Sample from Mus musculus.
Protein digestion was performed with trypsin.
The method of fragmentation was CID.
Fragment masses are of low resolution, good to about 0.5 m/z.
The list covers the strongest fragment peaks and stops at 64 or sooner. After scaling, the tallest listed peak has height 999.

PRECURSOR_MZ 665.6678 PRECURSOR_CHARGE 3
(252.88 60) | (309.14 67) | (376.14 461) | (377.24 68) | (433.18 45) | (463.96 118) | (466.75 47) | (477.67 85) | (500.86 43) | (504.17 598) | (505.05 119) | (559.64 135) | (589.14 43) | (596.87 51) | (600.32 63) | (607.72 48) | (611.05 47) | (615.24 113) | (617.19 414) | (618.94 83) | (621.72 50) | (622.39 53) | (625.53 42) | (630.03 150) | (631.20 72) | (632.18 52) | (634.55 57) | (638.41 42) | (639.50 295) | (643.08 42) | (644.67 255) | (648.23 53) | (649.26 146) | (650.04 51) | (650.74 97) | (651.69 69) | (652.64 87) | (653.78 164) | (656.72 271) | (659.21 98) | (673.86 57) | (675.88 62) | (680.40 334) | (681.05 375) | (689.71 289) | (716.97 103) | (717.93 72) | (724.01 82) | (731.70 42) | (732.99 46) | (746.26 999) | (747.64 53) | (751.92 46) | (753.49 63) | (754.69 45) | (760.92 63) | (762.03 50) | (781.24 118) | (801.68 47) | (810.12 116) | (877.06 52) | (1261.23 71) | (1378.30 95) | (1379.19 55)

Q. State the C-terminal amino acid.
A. K (lysine).

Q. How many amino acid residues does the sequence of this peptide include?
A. Its length is 14 residues.

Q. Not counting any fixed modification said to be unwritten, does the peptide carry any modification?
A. Yes, it carries carbamidomethylation on C7 and a TMT 6/10/11-plex tag on K14.

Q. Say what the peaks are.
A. y1 +K(+229.16) at 376.14, y2 +Q at 504.17, y3 +L at 617.19, y3++ at 309.14, y6++ +ESV at 466.75, y7++ +W at 559.64, y8++ +C(+57.02) at 639.50, y10++ +NQ at 760.92, b5 at 589.14, b6 +Q at 716.97, b9++ +C(+57.02)WE at 596.87, b11 +SV at 1378.30, b11++ at 689.71, b12++ +L at 746.26, b13++ +Q at 810.12, y3-NH3 at 600.32, b11-H2O++ at 681.05, y1 M+1 at 377.24, y2 M+1 at 505.05, b11 M+1 at 1379.19

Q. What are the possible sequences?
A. LETMNQC(+57.02)WESVLQK(+229.16)
Chance of being right: 99%